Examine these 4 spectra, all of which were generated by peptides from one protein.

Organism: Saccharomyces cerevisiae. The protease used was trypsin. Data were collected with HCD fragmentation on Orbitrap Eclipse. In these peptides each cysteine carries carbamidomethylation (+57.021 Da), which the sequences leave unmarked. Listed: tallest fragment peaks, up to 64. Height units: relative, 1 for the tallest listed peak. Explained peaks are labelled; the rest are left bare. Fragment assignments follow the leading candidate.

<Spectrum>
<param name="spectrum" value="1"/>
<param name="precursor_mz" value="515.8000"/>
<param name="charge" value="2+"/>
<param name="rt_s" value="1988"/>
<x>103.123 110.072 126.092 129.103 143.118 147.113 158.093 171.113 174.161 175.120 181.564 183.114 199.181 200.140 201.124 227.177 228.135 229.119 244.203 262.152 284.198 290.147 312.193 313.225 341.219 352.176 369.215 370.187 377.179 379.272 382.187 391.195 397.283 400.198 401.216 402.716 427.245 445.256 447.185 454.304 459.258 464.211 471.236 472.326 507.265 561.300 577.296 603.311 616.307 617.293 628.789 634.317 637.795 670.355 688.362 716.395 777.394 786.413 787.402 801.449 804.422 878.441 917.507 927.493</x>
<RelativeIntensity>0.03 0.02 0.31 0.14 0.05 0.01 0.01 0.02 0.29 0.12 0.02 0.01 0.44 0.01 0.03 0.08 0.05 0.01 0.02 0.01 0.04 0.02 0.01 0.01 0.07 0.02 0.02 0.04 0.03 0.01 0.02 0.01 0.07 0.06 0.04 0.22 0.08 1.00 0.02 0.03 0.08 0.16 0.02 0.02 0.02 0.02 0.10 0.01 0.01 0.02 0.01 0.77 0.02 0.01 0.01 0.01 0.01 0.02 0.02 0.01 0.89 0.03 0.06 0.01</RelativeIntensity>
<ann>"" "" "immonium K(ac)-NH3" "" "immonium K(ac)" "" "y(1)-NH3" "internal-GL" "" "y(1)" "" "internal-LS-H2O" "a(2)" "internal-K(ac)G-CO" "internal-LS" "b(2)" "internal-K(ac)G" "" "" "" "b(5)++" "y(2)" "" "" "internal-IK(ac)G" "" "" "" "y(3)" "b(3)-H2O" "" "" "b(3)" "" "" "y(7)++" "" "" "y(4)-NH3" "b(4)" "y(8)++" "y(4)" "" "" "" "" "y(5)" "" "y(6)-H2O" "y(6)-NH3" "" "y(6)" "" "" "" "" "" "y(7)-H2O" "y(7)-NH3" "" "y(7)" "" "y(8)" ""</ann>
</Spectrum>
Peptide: LIK(ac)GLSSDR
ID confidence: near certain

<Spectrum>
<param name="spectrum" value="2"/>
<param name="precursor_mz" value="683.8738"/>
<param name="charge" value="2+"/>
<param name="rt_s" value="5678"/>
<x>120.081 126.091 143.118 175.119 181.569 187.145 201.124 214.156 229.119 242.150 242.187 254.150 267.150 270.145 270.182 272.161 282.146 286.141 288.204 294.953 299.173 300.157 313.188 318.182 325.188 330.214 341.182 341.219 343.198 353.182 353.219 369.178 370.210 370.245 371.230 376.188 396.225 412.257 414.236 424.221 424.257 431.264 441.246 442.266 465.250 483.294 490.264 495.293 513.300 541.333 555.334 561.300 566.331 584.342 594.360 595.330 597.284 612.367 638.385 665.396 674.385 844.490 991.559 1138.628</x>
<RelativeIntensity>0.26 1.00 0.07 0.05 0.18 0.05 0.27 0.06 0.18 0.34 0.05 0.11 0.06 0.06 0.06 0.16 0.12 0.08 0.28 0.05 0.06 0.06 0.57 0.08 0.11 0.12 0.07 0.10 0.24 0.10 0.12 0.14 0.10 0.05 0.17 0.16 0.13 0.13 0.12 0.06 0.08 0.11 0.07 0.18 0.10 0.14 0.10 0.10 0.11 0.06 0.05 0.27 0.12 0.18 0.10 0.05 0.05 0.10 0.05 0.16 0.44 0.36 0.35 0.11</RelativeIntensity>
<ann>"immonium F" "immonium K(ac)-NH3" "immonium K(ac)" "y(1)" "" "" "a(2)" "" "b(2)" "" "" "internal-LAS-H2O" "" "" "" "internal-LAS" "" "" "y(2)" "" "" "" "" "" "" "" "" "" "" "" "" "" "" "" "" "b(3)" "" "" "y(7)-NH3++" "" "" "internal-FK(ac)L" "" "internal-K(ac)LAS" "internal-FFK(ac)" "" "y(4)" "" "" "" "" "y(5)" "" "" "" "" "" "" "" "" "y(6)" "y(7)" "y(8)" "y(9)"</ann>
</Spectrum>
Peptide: DLFFK(ac)LASDLR
ID confidence: near certain

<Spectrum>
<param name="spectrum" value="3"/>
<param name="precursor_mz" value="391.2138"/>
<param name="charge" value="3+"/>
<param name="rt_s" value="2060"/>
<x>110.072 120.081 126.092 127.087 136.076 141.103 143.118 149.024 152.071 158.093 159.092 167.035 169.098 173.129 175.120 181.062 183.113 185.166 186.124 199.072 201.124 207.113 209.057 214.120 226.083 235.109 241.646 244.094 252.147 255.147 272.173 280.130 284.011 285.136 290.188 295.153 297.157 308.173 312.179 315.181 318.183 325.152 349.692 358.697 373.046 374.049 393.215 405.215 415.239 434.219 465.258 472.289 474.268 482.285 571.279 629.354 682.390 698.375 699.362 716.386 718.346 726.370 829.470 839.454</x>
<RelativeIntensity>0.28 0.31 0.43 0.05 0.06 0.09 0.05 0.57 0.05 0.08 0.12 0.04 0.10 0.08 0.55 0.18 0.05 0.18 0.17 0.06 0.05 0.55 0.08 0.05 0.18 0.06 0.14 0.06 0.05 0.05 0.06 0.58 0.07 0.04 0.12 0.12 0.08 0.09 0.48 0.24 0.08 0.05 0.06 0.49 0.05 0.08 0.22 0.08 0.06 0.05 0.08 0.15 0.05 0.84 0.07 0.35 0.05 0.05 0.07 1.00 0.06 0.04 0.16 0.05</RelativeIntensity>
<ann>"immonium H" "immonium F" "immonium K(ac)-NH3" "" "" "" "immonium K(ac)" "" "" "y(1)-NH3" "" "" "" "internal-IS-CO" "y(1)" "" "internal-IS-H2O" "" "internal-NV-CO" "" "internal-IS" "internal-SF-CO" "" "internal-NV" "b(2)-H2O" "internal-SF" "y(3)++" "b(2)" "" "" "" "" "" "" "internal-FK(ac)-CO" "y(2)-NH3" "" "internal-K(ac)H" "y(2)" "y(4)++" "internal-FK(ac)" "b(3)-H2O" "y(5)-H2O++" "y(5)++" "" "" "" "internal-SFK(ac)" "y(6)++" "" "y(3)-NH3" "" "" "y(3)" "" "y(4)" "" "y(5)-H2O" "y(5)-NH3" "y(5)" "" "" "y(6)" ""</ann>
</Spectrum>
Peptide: ENVISFK(ac)HR
ID confidence: near certain

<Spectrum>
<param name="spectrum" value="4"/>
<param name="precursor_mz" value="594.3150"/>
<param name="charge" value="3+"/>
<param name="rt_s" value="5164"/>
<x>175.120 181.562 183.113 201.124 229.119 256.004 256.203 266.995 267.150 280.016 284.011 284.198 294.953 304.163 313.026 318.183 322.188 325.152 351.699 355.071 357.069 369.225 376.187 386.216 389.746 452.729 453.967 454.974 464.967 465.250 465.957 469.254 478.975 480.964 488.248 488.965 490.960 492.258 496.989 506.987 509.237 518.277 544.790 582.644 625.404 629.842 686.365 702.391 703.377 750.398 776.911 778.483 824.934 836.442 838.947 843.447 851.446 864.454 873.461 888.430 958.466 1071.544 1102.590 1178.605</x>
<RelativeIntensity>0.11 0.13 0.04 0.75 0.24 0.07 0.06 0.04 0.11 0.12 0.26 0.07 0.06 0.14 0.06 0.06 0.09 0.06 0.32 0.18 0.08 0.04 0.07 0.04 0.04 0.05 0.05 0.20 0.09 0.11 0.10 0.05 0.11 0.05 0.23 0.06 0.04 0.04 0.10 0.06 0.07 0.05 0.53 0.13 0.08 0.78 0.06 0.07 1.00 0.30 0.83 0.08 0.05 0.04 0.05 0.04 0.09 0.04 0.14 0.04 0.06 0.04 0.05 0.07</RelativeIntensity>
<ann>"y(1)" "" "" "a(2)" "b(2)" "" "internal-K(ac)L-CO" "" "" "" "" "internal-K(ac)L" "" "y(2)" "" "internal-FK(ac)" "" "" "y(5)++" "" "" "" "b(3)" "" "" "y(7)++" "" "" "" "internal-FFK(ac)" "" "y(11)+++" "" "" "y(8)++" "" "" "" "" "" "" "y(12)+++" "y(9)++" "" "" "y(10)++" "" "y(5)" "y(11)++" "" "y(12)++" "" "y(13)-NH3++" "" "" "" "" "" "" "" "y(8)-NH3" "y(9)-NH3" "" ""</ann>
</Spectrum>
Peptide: DLFFK(ac)LASDLREER
ID confidence: near certain

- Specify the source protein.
  rDNA transcriptional regulator POL5 (POL5, P39985).

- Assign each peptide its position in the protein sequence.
  DLFFKLASDLR (8-18), DLFFKLASDLREER (8-21), LIKGLSSDR (51-59), ENVISFKHR (842-850).

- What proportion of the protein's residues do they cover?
  Coverage = 32/1022 residues = 3%.